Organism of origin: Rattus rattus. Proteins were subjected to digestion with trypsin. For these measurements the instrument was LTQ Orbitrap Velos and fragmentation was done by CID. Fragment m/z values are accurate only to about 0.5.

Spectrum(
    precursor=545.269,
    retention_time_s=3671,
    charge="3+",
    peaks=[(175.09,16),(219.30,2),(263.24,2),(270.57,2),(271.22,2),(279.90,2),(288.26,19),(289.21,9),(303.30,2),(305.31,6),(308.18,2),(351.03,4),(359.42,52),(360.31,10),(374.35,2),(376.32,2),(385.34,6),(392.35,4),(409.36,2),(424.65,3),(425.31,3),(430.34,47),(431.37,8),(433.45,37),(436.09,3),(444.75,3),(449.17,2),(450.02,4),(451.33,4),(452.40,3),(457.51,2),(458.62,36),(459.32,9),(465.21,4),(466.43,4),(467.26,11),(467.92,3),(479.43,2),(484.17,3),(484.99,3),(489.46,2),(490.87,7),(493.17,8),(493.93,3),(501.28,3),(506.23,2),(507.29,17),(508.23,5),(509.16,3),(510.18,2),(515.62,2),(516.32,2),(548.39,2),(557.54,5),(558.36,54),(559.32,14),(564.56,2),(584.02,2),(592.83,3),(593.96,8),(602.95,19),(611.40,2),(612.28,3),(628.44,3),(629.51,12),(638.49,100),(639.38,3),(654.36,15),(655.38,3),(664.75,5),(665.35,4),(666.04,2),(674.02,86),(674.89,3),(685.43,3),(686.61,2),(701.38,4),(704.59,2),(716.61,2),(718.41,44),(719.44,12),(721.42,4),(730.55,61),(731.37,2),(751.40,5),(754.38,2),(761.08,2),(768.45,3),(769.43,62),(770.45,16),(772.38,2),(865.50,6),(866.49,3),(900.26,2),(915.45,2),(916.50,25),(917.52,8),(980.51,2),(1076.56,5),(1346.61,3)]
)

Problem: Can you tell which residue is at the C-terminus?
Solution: R (arginine).

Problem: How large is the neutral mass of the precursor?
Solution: Neutral mass = 3 × (m/z − 1.00728) = 1632.785 Da.

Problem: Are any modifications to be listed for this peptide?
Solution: Yes - an iTRAQ 8-plex tag on the N-terminus and carbamidomethylation on C6.

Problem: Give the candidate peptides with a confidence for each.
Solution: (itraq8)-SDFDFC(cam)QAAIR, confident

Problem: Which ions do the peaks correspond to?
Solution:
mz,ion
175.09,y1
288.26,y2
359.42,y3
430.34,y4
558.36,y5
279.90,y5++
718.41,y6
865.50,y7
433.45,y7++
980.51,y8
490.87,y8++
564.56,y9++
392.35,b1
507.29,b2
654.36,b3
769.43,b4
916.50,b5
458.62,b5++
1076.56,b6
602.95,b7++
638.49,b8++
1346.61,b9
674.02,b9++
730.55,b10++
701.38,y6-NH3
751.40,b4-H2O
629.51,b8-H2O++
721.42,b10-H2O++
360.31,y3 isotope
431.37,y4 isotope
508.23,b2 isotope
559.32,y5 isotope
655.38,b3 isotope
719.44,y6 isotope
770.45,b4 isotope
866.49,y7 isotope
917.52,b5 isotope

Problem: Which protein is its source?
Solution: Threonine synthase-like 1 (Thnsl1, E9PTK4, Rattus norvegicus), residues 435 to 445.

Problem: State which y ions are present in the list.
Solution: y1, y2, y3, y4, y5, y6, y7, y8 and y9.

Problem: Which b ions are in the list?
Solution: b1, b2, b3, b4, b5, b6, b7, b8, b9 and b10.